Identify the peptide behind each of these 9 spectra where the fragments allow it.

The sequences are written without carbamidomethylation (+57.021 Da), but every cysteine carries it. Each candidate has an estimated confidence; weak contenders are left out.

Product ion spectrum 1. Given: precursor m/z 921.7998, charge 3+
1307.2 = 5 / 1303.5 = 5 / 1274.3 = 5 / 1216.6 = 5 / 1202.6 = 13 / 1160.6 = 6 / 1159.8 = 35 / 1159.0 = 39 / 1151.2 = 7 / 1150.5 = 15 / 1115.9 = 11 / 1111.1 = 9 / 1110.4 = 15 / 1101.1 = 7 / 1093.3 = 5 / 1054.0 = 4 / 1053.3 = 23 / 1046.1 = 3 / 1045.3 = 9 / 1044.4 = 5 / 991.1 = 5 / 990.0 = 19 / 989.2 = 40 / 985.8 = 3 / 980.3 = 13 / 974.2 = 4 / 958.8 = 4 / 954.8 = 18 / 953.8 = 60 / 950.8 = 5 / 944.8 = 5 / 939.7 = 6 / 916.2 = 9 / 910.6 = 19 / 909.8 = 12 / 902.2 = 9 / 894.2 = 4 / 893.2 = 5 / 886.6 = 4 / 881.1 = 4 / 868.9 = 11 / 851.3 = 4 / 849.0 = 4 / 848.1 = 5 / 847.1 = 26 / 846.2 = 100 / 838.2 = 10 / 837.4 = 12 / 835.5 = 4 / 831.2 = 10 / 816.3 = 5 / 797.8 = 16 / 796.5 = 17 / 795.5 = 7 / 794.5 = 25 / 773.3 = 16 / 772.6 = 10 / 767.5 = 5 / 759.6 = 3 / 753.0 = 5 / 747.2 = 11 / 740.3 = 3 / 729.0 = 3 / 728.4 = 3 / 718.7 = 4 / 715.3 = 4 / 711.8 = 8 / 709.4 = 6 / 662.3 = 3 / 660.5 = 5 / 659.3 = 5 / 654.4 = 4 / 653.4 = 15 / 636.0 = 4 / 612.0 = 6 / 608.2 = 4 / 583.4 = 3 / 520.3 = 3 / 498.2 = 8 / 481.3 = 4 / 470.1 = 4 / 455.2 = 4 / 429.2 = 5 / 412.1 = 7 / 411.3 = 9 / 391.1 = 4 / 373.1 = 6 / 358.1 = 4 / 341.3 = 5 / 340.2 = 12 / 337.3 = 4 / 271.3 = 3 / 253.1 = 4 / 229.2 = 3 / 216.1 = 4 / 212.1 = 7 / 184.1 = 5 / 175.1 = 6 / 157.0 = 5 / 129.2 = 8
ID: ASGGSSPNQASKPTASLSSHTRPPVQ(+0.98)GR
ID confidence: 70%
Other possibilities: ASGGSSPN(+0.98)QASKPTASLSSHTRPPVQGR (confidence 10%); anything else (confidence 20%)
Fragment ions, assuming the first:
* 846.2 = y16^2+
* 953.8 = y18^2+
* 989.2 = y19^2+
* 1159.0 = y22^2+
* 910.6 = y17^2+
* 797.8 = y15^2+
* 773.3 = y22^3+
* 1110.4 = y21^2+
* 1202.6 = y23^2+ or b25^2+
* 747.2 = y14^2+
* 831.2 = y24^3+
* 916.2 = p-H2O^3+
* 711.8 = y13^2+
* 175.1 = y1
* 216.1 = b3

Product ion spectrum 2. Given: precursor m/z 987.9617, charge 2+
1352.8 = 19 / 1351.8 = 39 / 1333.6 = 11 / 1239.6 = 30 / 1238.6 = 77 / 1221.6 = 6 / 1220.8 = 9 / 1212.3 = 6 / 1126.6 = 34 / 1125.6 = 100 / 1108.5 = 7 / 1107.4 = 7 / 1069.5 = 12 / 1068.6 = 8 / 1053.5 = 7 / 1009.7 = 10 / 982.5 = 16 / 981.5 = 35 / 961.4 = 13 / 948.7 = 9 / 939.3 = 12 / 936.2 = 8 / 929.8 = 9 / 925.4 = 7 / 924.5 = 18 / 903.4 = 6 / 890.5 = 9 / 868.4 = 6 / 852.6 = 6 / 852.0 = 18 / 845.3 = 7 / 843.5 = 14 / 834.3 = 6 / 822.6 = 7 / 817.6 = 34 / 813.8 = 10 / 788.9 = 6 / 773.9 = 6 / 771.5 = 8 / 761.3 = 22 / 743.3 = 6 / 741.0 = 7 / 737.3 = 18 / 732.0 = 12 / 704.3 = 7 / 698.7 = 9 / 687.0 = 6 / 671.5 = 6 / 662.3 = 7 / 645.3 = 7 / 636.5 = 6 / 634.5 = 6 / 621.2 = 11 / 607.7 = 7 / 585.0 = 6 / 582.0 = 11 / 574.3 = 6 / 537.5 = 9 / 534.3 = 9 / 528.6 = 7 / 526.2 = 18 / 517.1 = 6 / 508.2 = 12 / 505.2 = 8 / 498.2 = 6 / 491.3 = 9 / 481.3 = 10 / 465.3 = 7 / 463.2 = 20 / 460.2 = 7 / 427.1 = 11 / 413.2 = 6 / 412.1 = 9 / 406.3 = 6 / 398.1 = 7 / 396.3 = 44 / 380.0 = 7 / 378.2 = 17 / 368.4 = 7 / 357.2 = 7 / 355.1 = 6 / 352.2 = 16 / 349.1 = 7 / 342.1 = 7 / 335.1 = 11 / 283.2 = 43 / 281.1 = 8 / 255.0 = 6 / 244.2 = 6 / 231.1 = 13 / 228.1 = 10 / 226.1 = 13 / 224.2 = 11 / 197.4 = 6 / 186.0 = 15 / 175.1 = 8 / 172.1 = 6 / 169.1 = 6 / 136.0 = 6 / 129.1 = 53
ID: SSS(+79.97)PGKLLGSGYGGLAGGSSR
ID confidence: 70%
Other possibilities: S(+79.97)SSPGKLLGSGYGGLAGGSSR (confidence 15%); SS(+79.97)SPGKLLGSGYGGLAGGSSR (confidence 10%)
Fragment ions, assuming the first:
* 1125.6 = y13
* 1238.6 = y14
* 1351.8 = y15
* 981.5 = y11
* 817.6 = y18^2+
* 1126.6 = y13 iso1
* 1239.6 = y14 iso1
* 761.3 = y9
* 463.2 = y5
* 1352.8 = y15 iso1
* 924.5 = y10
* 737.3 = b7
* 526.2 = b6-H3PO4
* 852.0 = b20-H3PO4^2+ or y19-H3PO4^2+
* 982.5 = y11 iso1
* 890.5 = b9-NH3
* 491.3 = y11^2+
* 534.3 = y6
* 1068.6 = y12
* 925.4 = y10 iso1
* 349.1 = y3
* 398.1 = b5-H3PO4
* 342.1 = b3
* 704.3 = y8
* 406.3 = y4
* 136.0 = immonium Y
* 743.3 = y9-H2O

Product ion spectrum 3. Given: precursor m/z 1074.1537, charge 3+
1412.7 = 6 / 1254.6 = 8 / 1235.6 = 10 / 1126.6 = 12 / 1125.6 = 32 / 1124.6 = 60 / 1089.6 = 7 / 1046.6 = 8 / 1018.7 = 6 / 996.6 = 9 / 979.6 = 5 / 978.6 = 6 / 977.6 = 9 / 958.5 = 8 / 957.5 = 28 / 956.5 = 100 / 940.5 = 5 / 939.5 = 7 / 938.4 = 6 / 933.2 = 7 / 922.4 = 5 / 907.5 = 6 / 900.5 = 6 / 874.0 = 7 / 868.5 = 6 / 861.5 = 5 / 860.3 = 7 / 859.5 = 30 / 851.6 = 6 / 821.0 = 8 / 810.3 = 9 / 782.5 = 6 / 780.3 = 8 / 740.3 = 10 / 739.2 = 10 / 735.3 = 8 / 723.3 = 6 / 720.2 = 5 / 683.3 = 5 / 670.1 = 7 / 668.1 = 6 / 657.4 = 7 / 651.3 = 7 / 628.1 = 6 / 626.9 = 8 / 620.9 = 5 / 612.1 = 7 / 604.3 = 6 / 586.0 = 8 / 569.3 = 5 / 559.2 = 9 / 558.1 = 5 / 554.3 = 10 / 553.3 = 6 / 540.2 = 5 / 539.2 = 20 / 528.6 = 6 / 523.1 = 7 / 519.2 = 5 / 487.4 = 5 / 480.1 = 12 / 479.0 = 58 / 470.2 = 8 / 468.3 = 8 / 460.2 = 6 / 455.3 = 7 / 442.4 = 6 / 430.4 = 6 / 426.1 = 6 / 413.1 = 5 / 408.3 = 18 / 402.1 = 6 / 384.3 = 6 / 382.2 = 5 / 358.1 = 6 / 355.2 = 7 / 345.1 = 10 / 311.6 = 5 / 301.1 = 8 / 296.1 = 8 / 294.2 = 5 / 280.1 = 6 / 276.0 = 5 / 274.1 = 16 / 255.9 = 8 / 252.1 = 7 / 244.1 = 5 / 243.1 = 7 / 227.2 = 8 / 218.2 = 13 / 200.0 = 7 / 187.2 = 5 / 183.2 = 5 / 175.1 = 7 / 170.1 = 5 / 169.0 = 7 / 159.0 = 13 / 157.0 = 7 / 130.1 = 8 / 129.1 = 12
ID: GEGESPPVN(+0.98)GADEAAGATGDAIEPAPPSQEAEAK
ID confidence: 80%
Other possibilities: GEGESPPVNGADEAAGATGDAIEPAPPSQEAEAK isolated at M+1 (confidence 5%)
Fragment ions, assuming the first:
* 956.5 = y9
* 1124.6 = y11
* 479.0 = y9^2+
* 1125.6 = y11 iso1
* 859.5 = y8
* 957.5 = y9 iso1
* 539.2 = b6-H2O
* 274.1 = y5^2+
* 159.0 = a2
* 218.2 = y2
* 129.1 = y1-H2O
* 1235.6 = y12-H2O
* 345.1 = a4
* 996.6 = b11
* 1046.6 = y22-H2O^2+
* 939.5 = y9-NH3
* 860.3 = y8 iso1
* 657.4 = y6-H2O
* 907.5 = b10-H2O
* 868.5 = b9
* 460.2 = b5
* 540.2 = b6-H2O iso1
* 940.5 = y9-NH3 iso1
* 187.2 = b2

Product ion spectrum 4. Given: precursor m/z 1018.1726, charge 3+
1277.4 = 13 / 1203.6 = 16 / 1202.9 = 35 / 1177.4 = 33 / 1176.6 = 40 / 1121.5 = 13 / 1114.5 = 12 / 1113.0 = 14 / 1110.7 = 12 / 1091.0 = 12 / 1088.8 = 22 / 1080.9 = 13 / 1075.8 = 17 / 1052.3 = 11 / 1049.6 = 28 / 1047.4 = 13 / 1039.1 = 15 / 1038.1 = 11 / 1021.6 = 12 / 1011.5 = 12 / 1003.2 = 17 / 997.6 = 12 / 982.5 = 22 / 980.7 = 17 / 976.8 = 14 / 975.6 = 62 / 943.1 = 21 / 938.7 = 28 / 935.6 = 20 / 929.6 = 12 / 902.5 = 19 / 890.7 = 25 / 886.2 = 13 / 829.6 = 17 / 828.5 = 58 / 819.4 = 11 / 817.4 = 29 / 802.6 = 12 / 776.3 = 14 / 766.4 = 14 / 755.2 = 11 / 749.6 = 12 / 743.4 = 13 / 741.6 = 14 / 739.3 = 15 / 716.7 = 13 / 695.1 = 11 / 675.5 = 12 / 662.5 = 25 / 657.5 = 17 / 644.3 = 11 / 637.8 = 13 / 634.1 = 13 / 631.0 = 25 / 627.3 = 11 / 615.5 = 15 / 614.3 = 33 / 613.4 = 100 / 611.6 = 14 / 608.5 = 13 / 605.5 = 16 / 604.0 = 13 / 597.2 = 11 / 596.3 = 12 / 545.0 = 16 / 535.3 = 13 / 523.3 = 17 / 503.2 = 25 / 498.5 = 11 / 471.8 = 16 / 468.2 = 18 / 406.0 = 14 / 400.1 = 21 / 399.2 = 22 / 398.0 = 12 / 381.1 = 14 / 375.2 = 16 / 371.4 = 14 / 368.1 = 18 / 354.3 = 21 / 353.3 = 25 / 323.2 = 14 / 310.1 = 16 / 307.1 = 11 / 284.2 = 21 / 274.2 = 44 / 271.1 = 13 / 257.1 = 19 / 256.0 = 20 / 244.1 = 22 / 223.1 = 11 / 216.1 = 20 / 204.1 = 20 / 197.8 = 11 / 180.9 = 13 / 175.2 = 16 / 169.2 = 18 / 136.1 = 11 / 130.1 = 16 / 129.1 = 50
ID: KKNPFEESSEPWDSSTNLFSKPIEVR isolated at M+1
ID confidence: 95%
Calculated monoisotopic mass: 3050.4985 Da
Matched intensity: 32%
Fragment ions:
* 613.4 = y5
* 975.6 = y8
* 828.5 = y7
* 129.1 = b2^2+
* 274.2 = y2
* 1176.6 = b10
* 1202.9 = y10
* 614.3 = y5 iso1
* 938.7 = y16^2+
* 982.5 = b17^2+
* 1003.2 = y17^2+
* 829.6 = y7 iso1
* 545.0 = y9^2+
* 175.2 = y1
* 1039.1 = b18^2+
* 739.3 = y13^2+
* 371.4 = y6^2+ or b3
* 976.8 = y8 iso1
* 741.6 = y6

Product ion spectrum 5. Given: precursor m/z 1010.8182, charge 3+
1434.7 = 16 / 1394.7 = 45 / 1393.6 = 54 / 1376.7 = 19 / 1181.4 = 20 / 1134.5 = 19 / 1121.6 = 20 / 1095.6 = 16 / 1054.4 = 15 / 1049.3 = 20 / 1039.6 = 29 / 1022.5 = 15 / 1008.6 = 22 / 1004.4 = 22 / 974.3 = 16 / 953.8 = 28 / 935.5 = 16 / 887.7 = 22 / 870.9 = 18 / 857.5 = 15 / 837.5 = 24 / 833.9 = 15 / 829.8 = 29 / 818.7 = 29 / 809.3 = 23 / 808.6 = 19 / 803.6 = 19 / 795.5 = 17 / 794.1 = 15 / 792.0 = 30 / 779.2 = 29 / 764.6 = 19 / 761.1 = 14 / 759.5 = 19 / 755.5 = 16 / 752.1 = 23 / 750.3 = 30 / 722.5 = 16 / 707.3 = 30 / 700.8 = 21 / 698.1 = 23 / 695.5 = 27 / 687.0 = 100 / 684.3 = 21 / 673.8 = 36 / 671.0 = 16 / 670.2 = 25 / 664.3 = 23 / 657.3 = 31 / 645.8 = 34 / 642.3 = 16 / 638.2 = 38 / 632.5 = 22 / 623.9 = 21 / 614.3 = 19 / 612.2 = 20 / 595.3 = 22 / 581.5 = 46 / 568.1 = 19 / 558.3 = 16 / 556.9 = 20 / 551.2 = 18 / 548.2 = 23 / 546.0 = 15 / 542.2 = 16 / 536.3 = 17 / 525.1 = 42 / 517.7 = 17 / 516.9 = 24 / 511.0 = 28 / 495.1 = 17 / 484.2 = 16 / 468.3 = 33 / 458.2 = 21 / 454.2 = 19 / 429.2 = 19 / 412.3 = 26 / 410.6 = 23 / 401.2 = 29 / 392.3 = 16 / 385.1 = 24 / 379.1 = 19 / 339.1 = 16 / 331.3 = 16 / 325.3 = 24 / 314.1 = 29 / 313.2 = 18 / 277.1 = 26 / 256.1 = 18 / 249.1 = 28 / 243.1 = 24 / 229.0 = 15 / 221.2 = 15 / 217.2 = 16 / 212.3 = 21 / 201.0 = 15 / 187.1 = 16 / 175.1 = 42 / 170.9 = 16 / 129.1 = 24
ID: RPSGSQHSPN(+0.98)LQTFVPDNDGTVFFPER
ID confidence: 45%
Other possibilities: RPSGSQHSPNLQTFVPDNDGTVFFPER isolated at M+1 (confidence 35%); RPSGSQHSPNLQ(+0.98)TFVPDNDGTVFFPER (confidence 10%)
Fragment ions, assuming the first:
* 1393.6 = y12
* 1394.7 = y12 iso1
* 525.1 = b10^2+
* 175.1 = y1
* 645.8 = b12^2+
* 750.3 = b7
* 401.2 = y3
* 695.5 = y5
* 129.1 = a1
* 837.5 = b8
* 243.1 = b5^2+
* 548.2 = y4
* 595.3 = b6-H2O
* 1049.3 = y18^2+
* 1181.4 = y10
* 870.9 = y15^2+
* 313.2 = a3

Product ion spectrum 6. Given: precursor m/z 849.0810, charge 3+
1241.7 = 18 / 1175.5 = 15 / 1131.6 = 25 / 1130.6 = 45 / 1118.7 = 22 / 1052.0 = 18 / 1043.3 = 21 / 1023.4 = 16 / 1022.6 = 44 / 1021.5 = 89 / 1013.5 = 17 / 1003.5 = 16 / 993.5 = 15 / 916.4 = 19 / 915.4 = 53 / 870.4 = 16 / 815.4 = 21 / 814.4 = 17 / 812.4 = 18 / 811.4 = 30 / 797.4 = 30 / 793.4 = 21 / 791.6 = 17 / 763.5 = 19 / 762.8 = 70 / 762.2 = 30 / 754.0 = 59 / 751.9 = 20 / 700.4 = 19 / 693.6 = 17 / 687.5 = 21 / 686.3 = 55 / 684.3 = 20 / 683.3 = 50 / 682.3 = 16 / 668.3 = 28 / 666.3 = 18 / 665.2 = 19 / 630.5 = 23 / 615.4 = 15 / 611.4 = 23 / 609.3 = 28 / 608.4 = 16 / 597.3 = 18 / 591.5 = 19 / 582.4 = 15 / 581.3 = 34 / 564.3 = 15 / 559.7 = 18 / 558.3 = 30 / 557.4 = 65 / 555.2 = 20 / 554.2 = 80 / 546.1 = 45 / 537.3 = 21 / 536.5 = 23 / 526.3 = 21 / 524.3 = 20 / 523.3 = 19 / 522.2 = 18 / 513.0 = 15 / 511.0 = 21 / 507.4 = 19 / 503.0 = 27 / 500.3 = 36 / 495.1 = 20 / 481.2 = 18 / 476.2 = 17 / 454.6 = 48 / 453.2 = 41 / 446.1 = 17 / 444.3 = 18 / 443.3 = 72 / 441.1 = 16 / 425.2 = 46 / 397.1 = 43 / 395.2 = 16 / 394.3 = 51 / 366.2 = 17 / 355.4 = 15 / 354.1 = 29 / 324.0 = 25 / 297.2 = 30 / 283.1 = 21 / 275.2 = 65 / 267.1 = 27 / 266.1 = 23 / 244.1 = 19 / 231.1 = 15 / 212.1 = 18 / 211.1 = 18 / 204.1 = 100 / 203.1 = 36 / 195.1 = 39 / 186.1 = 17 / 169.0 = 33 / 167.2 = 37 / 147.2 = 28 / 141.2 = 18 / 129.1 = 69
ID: TEGHEEKPLPPAQSQTQEGGPAAGK isolated at M+1
ID confidence: 60%
Other possibilities: TEGHEEKPLPPAQ(+0.98)SQTQEGGPAAGK (confidence 25%); anything else (confidence 15%)
Fragment ions, assuming the first:
* 204.1 = y2
* 1021.5 = b9
* 554.2 = b5
* 443.3 = y5
* 762.8 = y16^2+
* 129.1 = y1-H2O
* 275.2 = y3
* 557.4 = y7
* 686.3 = y8
* 915.4 = y10
* 683.3 = b6
* 454.6 = b8^2+
* 425.2 = b4
* 1130.6 = y12
* 1022.6 = b9 iso1
* 203.1 = a2
* 500.3 = y6
* 811.4 = b7
* 558.3 = y7 iso1
* 797.4 = y9-NH3
* 147.2 = y1
* 668.3 = y8-H2O
* 1131.6 = y12 iso1
* 1118.7 = b10
* 815.4 = b15^2+ or y24^3+
* 687.5 = y8 iso1
* 684.3 = b6 iso1
* 555.2 = b5 iso1
* 665.2 = b6-H2O or y14^2+
* 916.4 = y10 iso1
* 444.3 = y5 iso1
* 812.4 = b7 iso1
* 814.4 = y9
* 608.4 = b11^2+
* 1003.5 = b9-H2O
* 993.5 = a9
* 231.1 = b2

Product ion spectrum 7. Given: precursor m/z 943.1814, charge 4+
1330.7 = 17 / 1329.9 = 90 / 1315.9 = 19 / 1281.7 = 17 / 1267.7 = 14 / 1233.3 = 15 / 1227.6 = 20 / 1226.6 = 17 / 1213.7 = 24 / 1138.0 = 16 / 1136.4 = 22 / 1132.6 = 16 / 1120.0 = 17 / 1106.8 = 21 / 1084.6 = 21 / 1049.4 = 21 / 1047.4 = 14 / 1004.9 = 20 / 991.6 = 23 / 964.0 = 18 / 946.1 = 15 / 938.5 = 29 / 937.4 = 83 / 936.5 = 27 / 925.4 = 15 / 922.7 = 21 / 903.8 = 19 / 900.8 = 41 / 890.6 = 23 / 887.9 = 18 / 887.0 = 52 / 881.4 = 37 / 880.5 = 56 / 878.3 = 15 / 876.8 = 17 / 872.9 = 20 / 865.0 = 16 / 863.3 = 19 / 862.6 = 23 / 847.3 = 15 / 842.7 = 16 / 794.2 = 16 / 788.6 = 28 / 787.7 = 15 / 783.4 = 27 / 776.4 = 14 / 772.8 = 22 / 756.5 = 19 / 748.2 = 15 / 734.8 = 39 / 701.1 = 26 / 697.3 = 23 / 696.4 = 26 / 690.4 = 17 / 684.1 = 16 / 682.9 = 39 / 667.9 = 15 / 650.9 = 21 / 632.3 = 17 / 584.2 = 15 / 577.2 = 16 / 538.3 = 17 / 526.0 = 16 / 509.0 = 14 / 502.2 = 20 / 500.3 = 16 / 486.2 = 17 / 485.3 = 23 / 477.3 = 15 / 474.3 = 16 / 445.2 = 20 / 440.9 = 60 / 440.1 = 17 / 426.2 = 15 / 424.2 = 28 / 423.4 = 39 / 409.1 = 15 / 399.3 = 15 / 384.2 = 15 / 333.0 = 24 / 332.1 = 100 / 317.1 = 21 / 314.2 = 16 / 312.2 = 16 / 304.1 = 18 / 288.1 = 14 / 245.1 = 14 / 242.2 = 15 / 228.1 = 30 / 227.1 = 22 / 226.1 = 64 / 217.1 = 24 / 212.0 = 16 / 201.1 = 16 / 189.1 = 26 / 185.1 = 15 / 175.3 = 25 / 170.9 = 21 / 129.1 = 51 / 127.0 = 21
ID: SEDLSTGVPKPPAASILHSHSYS(+79.97)DEFGPSGTDFTR
ID confidence: 50%
Other possibilities: SEDLSTGVPKPPAASILHSHS(+79.97)YSDEFGPSGTDFTR (confidence 25%); SEDLSTGVPKPPAASILHS(+79.97)HSYSDEFGPSGTDFTR (confidence 20%)
Fragment ions, assuming the first:
* 332.1 = b3
* 1329.9 = y25-H3PO4^2+ or y24^2+
* 937.4 = y9
* 440.9 = y8^2+
* 880.5 = y8
* 887.0 = y25-H3PO4^3+ or y24^3+
* 900.8 = b18^2+
* 423.4 = y3
* 881.4 = y8 iso1
* 938.5 = y9 iso1
* 783.4 = y7
* 189.1 = a2
* 696.4 = y6
* 175.3 = y1
* 1213.7 = y11
* 217.1 = b2
* 1084.6 = y10
* 445.2 = b4
* 304.1 = a3
* 690.4 = b7
* 1281.7 = y23^2+
* 538.3 = y4
* 314.2 = b3-H2O

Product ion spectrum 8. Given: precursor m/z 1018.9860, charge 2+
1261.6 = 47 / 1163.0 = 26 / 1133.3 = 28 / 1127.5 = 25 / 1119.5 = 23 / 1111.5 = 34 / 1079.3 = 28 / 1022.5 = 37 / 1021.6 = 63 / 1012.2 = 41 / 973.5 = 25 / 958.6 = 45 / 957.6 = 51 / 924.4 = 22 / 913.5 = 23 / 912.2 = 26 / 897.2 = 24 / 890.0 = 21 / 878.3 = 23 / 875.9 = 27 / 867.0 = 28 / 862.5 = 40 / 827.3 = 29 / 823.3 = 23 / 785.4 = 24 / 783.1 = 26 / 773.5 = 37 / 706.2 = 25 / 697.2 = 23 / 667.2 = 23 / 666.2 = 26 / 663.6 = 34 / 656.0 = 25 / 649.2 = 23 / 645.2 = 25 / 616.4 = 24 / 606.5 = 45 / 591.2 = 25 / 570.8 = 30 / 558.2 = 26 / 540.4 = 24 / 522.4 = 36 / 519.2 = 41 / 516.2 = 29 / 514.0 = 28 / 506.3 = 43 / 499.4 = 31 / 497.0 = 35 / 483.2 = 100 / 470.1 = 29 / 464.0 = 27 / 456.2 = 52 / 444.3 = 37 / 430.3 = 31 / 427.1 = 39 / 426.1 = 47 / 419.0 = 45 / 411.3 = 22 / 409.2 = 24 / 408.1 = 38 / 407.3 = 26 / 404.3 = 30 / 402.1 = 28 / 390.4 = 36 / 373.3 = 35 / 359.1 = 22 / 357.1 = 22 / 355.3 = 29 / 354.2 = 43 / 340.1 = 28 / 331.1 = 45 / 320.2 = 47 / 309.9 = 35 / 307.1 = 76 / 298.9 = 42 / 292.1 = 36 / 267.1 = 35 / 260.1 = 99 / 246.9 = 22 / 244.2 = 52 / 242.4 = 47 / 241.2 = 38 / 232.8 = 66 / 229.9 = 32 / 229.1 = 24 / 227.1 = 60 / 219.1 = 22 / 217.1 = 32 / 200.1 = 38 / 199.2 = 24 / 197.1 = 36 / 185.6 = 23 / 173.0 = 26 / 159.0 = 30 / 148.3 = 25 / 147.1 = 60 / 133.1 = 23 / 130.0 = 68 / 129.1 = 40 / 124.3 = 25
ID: YRVPFYMSTDCENLLK isolated at M+1
ID confidence: 99%
Calculated monoisotopic mass: 2034.9543 Da
Matched intensity: 17%
Fragment ions:
* 260.1 = y2
* 147.1 = y1
* 957.6 = b7
* 320.2 = b2
* 129.1 = y1-H2O
* 292.1 = a2
* 373.3 = y3
* 497.0 = y8^2+
* 516.2 = b4
* 402.1 = b3-NH3
* 1079.3 = y9
* 1127.5 = b9-H2O
* 645.2 = b5-H2O
* 540.4 = y9^2+
* 616.4 = y5

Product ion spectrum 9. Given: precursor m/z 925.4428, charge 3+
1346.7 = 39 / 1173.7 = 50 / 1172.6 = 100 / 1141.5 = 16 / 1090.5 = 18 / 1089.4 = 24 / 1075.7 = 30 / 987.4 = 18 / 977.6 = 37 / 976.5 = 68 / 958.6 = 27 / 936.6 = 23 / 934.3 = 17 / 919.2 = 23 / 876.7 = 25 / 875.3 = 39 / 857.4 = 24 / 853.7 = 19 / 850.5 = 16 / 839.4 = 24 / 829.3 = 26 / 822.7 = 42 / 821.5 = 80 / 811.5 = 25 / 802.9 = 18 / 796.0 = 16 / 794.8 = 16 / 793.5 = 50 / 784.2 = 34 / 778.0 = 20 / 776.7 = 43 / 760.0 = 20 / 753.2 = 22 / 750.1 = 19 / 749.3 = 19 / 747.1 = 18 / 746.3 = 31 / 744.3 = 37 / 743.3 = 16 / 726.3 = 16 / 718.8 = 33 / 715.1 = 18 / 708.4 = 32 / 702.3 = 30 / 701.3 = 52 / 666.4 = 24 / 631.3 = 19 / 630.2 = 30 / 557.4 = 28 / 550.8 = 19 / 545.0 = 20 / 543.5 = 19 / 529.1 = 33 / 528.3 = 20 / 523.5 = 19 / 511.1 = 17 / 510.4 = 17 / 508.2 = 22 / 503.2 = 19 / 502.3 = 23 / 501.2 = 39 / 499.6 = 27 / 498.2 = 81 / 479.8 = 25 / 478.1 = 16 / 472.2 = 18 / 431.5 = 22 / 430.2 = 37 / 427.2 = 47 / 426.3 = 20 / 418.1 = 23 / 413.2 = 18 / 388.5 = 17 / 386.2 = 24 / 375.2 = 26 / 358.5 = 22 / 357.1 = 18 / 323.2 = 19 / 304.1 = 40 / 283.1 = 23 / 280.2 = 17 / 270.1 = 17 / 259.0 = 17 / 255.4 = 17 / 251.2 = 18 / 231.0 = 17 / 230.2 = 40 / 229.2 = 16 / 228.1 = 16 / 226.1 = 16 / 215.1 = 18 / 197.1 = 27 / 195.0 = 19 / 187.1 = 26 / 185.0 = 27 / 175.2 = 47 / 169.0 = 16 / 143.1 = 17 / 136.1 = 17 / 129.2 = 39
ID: no reliable match

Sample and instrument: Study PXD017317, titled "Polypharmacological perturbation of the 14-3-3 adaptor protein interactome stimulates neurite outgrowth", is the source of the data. Sample from Rattus norvegicus. The peptides come from proteins digested with trypsin. Run on Orbitrap Fusion. Fragment m/z values are accurate only to about 0.5.